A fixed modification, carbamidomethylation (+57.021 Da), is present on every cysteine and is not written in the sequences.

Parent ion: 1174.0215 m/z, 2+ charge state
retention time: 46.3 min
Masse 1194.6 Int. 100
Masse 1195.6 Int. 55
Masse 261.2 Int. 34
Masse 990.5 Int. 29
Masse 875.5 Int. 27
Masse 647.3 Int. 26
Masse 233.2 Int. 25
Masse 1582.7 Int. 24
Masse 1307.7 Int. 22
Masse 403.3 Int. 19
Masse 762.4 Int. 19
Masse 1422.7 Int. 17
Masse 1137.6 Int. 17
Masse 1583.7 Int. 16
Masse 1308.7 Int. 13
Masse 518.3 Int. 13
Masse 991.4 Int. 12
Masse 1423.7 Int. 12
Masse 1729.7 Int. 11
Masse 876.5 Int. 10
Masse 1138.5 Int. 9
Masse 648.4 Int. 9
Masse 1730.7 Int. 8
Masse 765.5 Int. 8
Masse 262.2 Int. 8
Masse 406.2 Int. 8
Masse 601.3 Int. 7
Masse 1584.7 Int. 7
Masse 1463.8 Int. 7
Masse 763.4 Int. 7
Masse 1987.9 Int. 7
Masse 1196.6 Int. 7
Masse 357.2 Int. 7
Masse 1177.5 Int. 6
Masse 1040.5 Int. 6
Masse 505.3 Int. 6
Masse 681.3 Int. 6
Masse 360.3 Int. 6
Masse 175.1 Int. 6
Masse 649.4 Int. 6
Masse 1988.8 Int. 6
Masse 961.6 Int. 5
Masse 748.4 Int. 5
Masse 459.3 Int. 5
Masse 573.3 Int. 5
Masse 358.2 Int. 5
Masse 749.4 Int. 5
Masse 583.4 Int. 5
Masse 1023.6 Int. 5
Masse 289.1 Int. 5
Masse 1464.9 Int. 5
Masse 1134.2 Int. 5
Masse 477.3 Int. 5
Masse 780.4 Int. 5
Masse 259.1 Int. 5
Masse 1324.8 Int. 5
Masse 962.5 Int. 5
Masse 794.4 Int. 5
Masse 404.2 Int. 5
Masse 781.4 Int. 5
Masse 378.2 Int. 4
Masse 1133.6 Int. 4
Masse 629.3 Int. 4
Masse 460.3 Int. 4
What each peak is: 1194.6 y(10) | 1195.6 y(10) isotope | 261.2 b(2) | 990.5 y(8) | 875.5 y(7) | 647.3 y(5) | 233.2 a(2) | 1582.7 y(13) | 1307.7 y(11) | 403.3 y(3) | 762.4 y(6) | 1422.7 y(12) | 1137.6 y(9) | 1583.7 y(13) isotope | 1308.7 y(11) isotope | 518.3 y(4) | 991.4 y(8) isotope | 1423.7 y(12) isotope | 1729.7 y(14) | 876.5 y(7) isotope | 1138.5 y(9) isotope | 648.4 y(5) isotope | 1730.7 y(14) isotope | 765.5 b(7) | 601.3 b(6)-17 | 763.4 y(6) isotope | 1987.9 y(17) | 1177.5 y(10)-17 | 1040.5 b(9) | 360.3 b(3) | 175.1 y(1) | 1988.8 y(17) isotope | 748.4 b(7)-17 | 1023.6 b(9)-17 | 289.1 y(2) | 404.2 y(3) isotope | 629.3 y(5)-18
Peptide: FLVGSNFCDIGFDLDEDNNR (confidence 99%)
Formula: C101H147N27O36S
Theoretical neutral mass: 2346.0223 Da
Bond coverage: 16 of 19
Source protein: Putative [LysW]-L-2-aminoadipate/[LysW]-L-glutamate phosphate reductase (lysY, A9A1K6)
Protein's organism: Nitrosopumilus maritimus
Neutral mass: 2346.028 Da
Order not shown by the fragments: F1-L2, G4-N6

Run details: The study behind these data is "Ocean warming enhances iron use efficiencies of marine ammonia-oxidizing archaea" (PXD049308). organism=Nitrosopumilus maritimus SCM1. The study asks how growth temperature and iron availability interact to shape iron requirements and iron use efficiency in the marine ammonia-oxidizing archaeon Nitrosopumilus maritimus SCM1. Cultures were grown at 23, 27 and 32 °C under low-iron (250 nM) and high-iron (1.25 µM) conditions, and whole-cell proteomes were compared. Experimental condition: strain: SCM1; material: whole cells; medium: trace metal clean medium with 1 mM ammonia. The peptides result from digestion with trypsin. Spectra from Orbitrap Fusion. Fragment tolerance: 0.5 m/z.